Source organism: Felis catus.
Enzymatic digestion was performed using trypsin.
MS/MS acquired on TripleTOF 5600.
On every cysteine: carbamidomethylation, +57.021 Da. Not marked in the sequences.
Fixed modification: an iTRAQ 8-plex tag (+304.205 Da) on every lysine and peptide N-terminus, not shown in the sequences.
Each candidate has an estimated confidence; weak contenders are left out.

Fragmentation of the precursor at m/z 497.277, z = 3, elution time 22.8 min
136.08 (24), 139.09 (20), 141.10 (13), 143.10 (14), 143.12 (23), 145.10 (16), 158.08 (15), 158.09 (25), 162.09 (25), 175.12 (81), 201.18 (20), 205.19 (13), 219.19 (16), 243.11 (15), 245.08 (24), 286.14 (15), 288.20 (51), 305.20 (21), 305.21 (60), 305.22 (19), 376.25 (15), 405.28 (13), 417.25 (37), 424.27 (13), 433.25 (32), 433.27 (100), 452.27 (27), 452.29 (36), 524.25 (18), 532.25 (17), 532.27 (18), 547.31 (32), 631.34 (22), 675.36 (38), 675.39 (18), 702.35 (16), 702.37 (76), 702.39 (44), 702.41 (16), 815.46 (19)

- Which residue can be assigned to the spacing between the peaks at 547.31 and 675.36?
  Gap: 128.05 | Match: glutamine (Q) | Residue mass: 128.06

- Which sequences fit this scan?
  QNQIAVDEIR, probability 99%

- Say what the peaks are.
  y(1)-NH3: 158.09
y(1): 175.12
internal NQ: 243.11
internal DE: 245.08
internal AVD: 286.14
y(2): 288.20
tag ion: 305.21
a(1): 405.28
y(3): 417.25
b(1): 433.27
y(4): 532.27
b(2): 547.31
y(5): 631.34
b(3): 675.36
y(6): 702.37
y(7): 815.46

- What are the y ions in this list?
  y1, y2, y3, y4, y5, y6 and y7.

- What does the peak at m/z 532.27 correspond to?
  m/z 532.27 is due to y(4), that is, the last 4 residues (DEIR), charge 1+.